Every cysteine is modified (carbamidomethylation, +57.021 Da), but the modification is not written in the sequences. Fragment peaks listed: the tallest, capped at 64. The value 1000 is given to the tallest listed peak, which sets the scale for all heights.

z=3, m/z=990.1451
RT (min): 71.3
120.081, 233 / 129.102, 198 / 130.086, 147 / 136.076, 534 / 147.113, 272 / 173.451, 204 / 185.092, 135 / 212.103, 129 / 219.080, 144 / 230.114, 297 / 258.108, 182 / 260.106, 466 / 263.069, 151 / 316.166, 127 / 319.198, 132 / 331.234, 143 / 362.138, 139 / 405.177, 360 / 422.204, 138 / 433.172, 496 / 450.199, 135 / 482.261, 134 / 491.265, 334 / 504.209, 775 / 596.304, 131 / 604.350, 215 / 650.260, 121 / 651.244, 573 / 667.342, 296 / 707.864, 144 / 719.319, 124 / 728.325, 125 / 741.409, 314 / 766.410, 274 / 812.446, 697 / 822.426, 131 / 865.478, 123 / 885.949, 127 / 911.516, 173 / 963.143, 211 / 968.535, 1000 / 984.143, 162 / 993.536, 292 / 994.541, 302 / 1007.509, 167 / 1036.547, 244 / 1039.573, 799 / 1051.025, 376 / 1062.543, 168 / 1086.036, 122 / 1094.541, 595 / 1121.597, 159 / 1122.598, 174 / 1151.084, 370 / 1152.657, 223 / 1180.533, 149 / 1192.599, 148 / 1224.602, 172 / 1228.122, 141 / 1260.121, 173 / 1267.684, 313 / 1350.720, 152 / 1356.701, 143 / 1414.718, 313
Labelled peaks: 147.113 (y1 +K), 331.234 (y3 +AI), 491.265 (y4 +C), 604.350 (y5 +L), 741.409 (y6 +H), 812.446 (y7 +A), 911.516 (y8 +V), 968.535 (y9 +G), 1039.573 (y10 +A), 1152.657 (y11 +L), 1267.684 (y12 +D), 1414.718 (y13 +M[Oxidation]), 707.864 (y13^2), 885.949 (y16^2 +QEV), 1007.509 (y19^2 +GSV), 1051.025 (y20^2 +S), 1094.541 (y21^2 +S), 1151.084 (y22^2 +L), 1224.602 (y23^2 +M[Oxidation]), 1260.121 (y24^2 +A), 230.114 (b2 +QT), 450.199 (b4 +GY), 129.102 (y1-H2O), 130.086 (y1-NH3), 1350.720 (y13-CH4SO), 1062.543 (y21-CH4SO^2), 1086.036 (y21-NH3^2), 1192.599 (y23-CH4SO^2), 1228.122 (y24-CH4SO^2), 212.103 (b2-H2O), 433.172 (b4-NH3), 504.209 (b5-NH3), 650.260 (b6-H2O), 651.244 (b6-NH3), 1180.533 (b12-H2O), 422.204 (a4), 984.143 (precursor-H2O^3), 219.080 (int AM[Oxidation]), 258.108 (int QE), 263.069 (int M[Oxidation]D), 362.138 (int VM[Oxidation]D), 136.076 (imm Y)
Candidates: {"QTGYAM[Oxidation]LSSGSVQEVM[Oxidation]DLAGVAHLCAIK": "firm, 99%"}
PTMs: oxidation on M6 and oxidation on M16; Molecular formula: C125H206N34O43S3; Monoisotopic mass: 2967.4140 Da; Error: -0.2 ppm; Intensity explained: 73%; From protein: Pyruvate-ferredoxin/flavodoxin oxidoreductase (por, A0AA86AQI5); Location: 135-162; Protein's organism: Sulfurospirillum multivorans; Neutral mass: 2967.413 Da

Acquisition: The study's record names Sulfurospirillum multivorans and Sulfurospirillum cavolei NBRC 109482. The sample: material: cells; extract: crude extract, short SDS gel cleanup. The protein sample was treated with trypsin for digestion. Run on Orbitrap Fusion, fragmented with HCD.